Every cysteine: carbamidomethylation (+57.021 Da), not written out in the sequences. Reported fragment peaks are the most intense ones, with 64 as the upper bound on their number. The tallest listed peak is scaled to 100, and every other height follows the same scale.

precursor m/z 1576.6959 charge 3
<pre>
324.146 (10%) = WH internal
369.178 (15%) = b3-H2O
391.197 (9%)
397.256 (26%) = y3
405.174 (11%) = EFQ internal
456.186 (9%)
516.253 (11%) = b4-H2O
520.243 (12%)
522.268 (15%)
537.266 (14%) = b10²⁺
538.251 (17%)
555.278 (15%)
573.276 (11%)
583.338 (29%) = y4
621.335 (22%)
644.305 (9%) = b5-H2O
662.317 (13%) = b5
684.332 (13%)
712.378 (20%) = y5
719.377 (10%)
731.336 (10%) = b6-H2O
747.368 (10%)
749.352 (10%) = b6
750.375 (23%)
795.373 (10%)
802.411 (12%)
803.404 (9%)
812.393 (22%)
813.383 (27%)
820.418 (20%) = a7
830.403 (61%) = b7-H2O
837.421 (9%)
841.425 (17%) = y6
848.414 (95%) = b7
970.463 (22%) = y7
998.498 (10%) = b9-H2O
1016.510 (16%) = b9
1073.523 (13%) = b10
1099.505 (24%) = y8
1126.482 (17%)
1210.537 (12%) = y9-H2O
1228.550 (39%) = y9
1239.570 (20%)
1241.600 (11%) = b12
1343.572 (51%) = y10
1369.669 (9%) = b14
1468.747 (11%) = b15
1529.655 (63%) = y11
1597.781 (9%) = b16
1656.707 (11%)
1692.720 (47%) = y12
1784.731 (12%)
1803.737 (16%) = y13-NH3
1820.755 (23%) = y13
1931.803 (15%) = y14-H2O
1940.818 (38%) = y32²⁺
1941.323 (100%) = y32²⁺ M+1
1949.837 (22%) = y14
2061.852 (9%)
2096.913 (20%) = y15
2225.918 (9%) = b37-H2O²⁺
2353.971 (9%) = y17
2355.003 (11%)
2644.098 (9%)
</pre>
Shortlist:
1. EKEFQSVPAGPAGAVESCEICQEQFEQYWDEEEEEWHLK [very strong, 99%]
Modified residues: only the fixed ones; Elemental formula: C207H295N51O73S2; Precursor error: +5.9 ppm; Backbone bonds with an ion: 23 of 38; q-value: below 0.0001; Protein match: Pre-mRNA cleavage complex 2 protein Pcf11 (PCF11, O94913); Taxon: Homo sapiens; Neutral mass: 4727.066 Da; Order not fixed by the main ion series: E1-Q5, P8-A9, P11-A12, G13-A14, S17-Q22, E23-Q24, H37-K39

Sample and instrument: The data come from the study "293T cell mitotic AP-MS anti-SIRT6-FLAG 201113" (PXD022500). Organism of origin: Homo sapiens. Sample details: strain: HEK293T; material: cells; treatment: paclitaxel (mitotic arrest); time: mitosis; medium: DMEM with 10% fetal bovine serum; extract: anti-FLAG immunoprecipitation, in-gel digest. Cleaved with trypsin. How were the spectra acquired? On Q Exactive HF, using HCD.